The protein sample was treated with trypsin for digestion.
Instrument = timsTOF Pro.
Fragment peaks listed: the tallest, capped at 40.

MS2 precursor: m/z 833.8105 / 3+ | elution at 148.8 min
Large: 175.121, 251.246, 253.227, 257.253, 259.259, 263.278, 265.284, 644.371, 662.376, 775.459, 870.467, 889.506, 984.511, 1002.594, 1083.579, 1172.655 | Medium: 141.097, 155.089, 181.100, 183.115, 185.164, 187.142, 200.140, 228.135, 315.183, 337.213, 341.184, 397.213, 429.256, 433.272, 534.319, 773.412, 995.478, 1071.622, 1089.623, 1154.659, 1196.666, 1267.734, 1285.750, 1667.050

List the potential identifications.
[TMTpro]-QTQLNLSTLLVNPEGPTLTR (prob. 99%)

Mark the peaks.
y1 175.121
internal-LN-CO 200.140
internal-LN 228.135
b1 433.272
b2 534.319
y6 644.371
b3 662.376
y7 773.412
b4 775.459
y8 870.467
b5 889.506
y9 984.511
b6 1002.594
b7-H2O 1071.622
y10 1083.579
b7 1089.623
b8-H2O 1172.655
y11 1196.666
b9-H2O 1285.750

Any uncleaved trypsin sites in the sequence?
Zero.

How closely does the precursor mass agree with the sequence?
A theoretical m/z of 833.8082 puts the error at +2.7 ppm.

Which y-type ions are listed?
y1, y6, y7, y8, y9, y10 and y11.